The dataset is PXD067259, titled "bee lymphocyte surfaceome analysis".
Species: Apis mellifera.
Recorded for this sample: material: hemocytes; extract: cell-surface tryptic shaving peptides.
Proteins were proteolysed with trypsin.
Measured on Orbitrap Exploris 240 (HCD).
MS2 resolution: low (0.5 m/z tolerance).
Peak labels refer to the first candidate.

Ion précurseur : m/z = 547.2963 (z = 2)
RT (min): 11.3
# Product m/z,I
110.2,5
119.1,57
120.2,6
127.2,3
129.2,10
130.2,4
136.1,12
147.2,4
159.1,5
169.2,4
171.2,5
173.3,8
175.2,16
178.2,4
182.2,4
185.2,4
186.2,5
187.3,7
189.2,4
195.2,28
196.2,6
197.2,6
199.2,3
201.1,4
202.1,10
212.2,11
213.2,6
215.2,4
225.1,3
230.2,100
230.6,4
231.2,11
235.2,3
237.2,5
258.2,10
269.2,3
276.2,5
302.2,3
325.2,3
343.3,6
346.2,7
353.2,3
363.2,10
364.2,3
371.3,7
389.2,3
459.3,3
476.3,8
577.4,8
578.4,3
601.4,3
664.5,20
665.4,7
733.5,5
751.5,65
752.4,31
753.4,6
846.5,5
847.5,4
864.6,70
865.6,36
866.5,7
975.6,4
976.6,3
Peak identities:
175.2 y1
276.2 y2
363.2 y3
476.3 y4
577.4 y5
664.5 y6
751.5 y7
864.6 y8
230.2 b2
343.3 b3
258.2 y2-H2O
346.2 y3-NH3
459.3 y4-NH3
733.5 y7-H2O
846.5 y8-H2O
975.6 y9-NH3
212.2 b2-H2O
325.2 b3-H2O
601.4 b6-NH3
202.1 a2
364.2 y3 iso1
578.4 y5 iso1
665.4 y6 iso1
752.4 y7 iso1
865.6 y8 iso1
Proposed sequence: TQISSTISTR - 99%
Formula: C44H80N14O18 | Intensity explained: 62% | Protein's organism: Apis mellifera | Precursor neutral mass: 1092.578 Da | Order not shown by the fragments: T1-Q2